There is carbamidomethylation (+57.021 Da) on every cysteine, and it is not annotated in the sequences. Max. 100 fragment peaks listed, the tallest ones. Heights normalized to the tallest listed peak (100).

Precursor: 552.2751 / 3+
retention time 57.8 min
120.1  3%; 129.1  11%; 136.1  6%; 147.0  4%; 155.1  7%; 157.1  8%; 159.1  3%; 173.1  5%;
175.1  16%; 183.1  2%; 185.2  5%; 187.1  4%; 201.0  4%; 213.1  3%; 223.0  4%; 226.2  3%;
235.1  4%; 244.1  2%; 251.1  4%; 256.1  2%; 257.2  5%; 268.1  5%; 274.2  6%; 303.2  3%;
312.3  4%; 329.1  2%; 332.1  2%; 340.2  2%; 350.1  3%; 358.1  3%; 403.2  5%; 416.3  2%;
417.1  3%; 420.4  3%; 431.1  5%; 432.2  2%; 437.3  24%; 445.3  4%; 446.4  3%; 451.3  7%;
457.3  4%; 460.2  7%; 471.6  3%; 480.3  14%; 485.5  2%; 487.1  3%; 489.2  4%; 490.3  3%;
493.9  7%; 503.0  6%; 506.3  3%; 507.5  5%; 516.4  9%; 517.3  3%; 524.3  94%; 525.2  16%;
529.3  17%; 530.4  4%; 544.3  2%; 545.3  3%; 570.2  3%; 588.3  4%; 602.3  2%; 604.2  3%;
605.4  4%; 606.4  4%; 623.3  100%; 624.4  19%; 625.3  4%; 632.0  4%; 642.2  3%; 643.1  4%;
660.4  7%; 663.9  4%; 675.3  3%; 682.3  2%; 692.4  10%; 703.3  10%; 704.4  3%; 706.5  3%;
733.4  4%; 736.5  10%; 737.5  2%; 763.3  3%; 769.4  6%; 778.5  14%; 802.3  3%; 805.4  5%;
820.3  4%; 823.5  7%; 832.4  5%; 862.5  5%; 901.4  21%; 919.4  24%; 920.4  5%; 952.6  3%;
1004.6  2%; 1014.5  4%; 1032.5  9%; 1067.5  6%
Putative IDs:
1. VGGDKMDESIVSYVR (confidence 99%)
Formula: C70H115N19O25S; Intensity explained: 58%; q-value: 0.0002
Ions assigned: 175.1 y1 +R; 274.2 y2 +V; 437.3 y3 +Y; 524.3 y4 +S; 623.3 y5 +V; 736.5 y6 +I; 823.5 y7 +S; 952.6 y8 +E; 1067.5 y9 +D; 778.5 y14++; 329.1 b4; 457.3 b5 +K; 588.3 b6 +M; 703.3 b7 +D; 832.4 b8 +E; 919.4 b9 +S; 460.2 b9++; 1032.5 b10 +I; 506.3 y4-H2O; 901.4 b9-H2O; 129.1 a2; 136.1 imm. Y; 525.2 y4 13C; 624.4 y5 13C; 704.4 b7 13C; 737.5 y6 13C; 920.4 b9 13C

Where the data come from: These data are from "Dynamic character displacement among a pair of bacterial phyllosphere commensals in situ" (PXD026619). The study's record names Rhizobium sp. Leaf68 and Sphingomonas sp. Leaf257. Digestion was done with trypsin. Measured on Orbitrap Fusion (HCD). Fragments were measured at unit resolution, so match them within 0.5 m/z.